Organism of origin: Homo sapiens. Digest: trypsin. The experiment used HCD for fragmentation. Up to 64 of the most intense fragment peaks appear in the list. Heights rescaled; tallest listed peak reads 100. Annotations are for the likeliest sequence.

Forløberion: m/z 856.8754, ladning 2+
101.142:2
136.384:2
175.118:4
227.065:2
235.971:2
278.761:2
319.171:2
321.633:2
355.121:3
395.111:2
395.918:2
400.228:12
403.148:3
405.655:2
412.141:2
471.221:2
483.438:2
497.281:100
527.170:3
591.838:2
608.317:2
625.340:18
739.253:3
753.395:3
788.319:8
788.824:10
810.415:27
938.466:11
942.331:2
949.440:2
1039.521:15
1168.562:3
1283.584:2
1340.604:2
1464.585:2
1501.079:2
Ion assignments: {"y1": 175.118, "y3": 400.228, "y4": 497.281, "y5": 625.340, "y6": 753.395, "y7": 810.415, "y8": 938.466, "y9": 1039.521, "y10": 1168.562, "y11": 1283.584, "y12": 1340.604, "y5-NH3": 608.317, "b2-H2O": 227.065, "b3-H2O": 355.121, "b4-H2O": 412.141, "b5-H2O": 527.170, "b9-H2O": 942.331}
Leading candidate: EN[Deamidated]QGDETQGQQPPQR, good, 85%; ENQ[Deamidated]GDETQGQQPPQR, speculative, 10%
Chemical formula: C67H105N23O30; Mass error: -2.1 ppm; Intensity explained: 80%; Backbone bonds with an ion: 11 of 14; Source protein: Y-box-binding protein 1 (YBX1, P67809); Observed mass: 1711.736 Da; Order taken from the database: E1-Q3, P13-Q14